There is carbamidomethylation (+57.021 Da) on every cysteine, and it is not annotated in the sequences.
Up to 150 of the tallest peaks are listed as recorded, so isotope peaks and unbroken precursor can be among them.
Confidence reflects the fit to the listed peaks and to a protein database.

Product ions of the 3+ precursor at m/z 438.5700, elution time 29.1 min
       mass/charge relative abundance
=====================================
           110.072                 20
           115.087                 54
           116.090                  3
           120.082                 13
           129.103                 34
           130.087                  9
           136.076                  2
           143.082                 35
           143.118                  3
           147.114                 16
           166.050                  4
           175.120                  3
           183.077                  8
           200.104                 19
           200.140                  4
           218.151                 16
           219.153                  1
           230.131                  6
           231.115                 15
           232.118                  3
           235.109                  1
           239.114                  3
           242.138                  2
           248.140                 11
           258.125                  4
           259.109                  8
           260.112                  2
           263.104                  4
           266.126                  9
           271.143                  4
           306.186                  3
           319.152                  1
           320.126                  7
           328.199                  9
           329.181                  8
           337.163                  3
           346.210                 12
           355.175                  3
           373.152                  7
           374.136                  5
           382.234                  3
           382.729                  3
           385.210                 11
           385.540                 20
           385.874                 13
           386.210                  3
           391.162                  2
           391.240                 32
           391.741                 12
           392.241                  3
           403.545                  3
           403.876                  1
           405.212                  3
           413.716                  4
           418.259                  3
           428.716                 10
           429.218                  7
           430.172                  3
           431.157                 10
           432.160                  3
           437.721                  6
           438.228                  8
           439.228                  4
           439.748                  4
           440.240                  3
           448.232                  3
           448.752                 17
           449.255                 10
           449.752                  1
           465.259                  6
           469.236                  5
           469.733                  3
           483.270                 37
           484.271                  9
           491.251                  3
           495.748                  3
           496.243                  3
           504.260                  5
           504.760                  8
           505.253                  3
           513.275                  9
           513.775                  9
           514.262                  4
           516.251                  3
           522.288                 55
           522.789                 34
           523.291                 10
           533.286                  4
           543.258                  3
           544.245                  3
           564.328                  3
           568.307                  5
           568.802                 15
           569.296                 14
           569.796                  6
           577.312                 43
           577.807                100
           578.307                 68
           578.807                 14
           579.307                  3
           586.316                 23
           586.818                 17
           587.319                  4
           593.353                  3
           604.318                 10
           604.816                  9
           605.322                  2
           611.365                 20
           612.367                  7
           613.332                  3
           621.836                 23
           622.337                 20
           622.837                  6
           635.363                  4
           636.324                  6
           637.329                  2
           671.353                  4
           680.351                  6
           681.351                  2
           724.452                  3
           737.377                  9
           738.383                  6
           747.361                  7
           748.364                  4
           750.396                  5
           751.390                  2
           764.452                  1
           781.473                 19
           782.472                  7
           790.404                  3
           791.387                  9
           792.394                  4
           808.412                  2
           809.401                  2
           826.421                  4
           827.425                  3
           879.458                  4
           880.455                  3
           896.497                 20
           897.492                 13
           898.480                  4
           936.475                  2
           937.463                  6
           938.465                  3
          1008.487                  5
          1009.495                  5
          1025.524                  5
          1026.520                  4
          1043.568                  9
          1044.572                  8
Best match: AAQFDGLKHQAK - 90%
Modifications: none
Molecular formula: C58H92N18O17
Precursor error: -0.5 ppm
Cleavages seen: 11 of 11
From protein: Protein-arginine deiminase type-1 (PADI1, Q9ULC6)
Location: 513-524
Organism: Homo sapiens
Neutral mass: 1312.688 Da
Order taken from the database: none
Assignments: 147.114 = y1, 218.151 = y2, 346.210 = y3, 483.270 = y4, 242.138 = y4²⁺, 611.365 = y5, 306.186 = y5²⁺, 724.452 = y6, 781.473 = y7, 391.240 = y7²⁺, 896.497 = y8, 448.752 = y8²⁺, 1043.568 = y9, 522.288 = y9²⁺, 586.316 = y10²⁺, 621.836 = y11²⁺, 143.082 = b2, 271.143 = b3, 129.103 = y1-H2O, 130.087 = y1-NH3, 200.140 = y2-H2O, 328.199 = y3-H2O, 329.181 = y3-NH3, 465.259 = y4-H2O, 764.452 = y7-NH3, 382.729 = y7-NH3²⁺, 440.240 = y8-NH3²⁺, 577.312 = y10-H2O²⁺, 577.807 = y10-NH3²⁺, 115.087 = a2, 200.104 = internal AQ, 235.109 = internal FD-CO, 263.104 = internal FD, 266.126 = internal HQ, 320.126 = internal FDG, 337.163 = internal HQA, 391.162 = internal QFD, 110.072 = imm. H, 120.082 = imm. F, 116.090 = a2 isotope, 219.153 = y2 isotope, 391.741 = y7²⁺ isotope, 392.241 = y7²⁺ 2nd isotope, 449.255 = y8²⁺ isotope, 484.271 = y4 isotope, 522.789 = y9²⁺ isotope, 523.291 = y9²⁺ 2nd isotope, 578.307 = y10-NH3²⁺ isotope, 578.807 = y10-NH3²⁺ 2nd isotope, 579.307 = y10-NH3²⁺ 3rd isotope, 586.818 = y10²⁺ isotope, 587.319 = y10²⁺ 2nd isotope, 612.367 = y5 isotope, 622.337 = y11²⁺ isotope, 622.837 = y11²⁺ 2nd isotope, 782.472 = y7 isotope, 897.492 = y8 isotope, 1044.572 = y9 isotope

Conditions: Sample origin: Homo sapiens. Fragmentation: HCD.